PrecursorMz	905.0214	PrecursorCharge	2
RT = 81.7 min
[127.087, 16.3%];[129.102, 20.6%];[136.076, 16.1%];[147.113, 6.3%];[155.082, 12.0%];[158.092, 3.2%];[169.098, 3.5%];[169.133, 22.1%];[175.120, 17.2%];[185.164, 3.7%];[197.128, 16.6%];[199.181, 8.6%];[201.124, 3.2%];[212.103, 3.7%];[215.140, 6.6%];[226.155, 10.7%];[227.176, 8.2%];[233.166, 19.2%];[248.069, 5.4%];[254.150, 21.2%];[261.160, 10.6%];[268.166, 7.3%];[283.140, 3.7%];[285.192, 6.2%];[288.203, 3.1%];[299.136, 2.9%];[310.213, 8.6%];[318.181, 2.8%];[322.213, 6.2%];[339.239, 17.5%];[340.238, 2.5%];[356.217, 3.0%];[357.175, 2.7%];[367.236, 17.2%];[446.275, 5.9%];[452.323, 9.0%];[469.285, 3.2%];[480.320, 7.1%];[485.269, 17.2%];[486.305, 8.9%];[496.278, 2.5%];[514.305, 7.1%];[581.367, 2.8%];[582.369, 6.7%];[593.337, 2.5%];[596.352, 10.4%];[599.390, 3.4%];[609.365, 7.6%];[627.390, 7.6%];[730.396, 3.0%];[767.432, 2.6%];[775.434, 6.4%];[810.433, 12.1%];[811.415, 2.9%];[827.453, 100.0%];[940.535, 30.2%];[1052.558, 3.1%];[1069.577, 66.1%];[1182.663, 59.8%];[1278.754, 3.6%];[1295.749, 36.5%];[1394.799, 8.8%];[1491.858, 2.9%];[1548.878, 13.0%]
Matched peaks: 127.087 internal-GP-CO; 155.082 internal-GP; 158.092 y1-NH3; 169.133 internal-PV-CO; 175.120 y1; 197.128 internal-PV; 199.181 internal-LI-CO; 201.124 internal-SL; 227.176 internal-LI; 233.166 a2; 254.150 internal-GPV; 261.160 b2; 268.166 internal-LGP; 288.203 y2; 310.213 internal-PVL; 318.181 b3; 356.217 internal-LIE; 367.236 internal-LGPV; 446.275 y4; 486.305 a5; 514.305 b5; 593.337 y5; 599.390 a6; 609.365 b6-H2O; 627.390 b6; 730.396 y6; 810.433 y7-NH3; 827.453 y7; 940.535 y8; 1052.558 y9-NH3; 1069.577 y9; 1182.663 y10; 1295.749 y11; 1394.799 y12; 1491.858 y13; 1548.878 y14
Shortlist:
1. FLGPVLIEIPHFASLR [99%]
PTMs: none
Elemental formula: C88H137N21O20
Calculated monoisotopic mass: 1808.0349 Da
Precursor error: -3.7 ppm
Matched intensity: 75%
Bond coverage: 13 of 15
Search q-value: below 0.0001
Source protein: Ankyrin (DPMN_032705, A0A9D4RI74)
Observed mass: 1808.028 Da
Residues whose order the peaks leave open: F1-L2, A13-S14

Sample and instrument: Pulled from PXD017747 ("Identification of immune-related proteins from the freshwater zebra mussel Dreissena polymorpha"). The sample was sourced from Dreissena polymorpha. The protease here was trypsin. Data acquired on Q Exactive HF.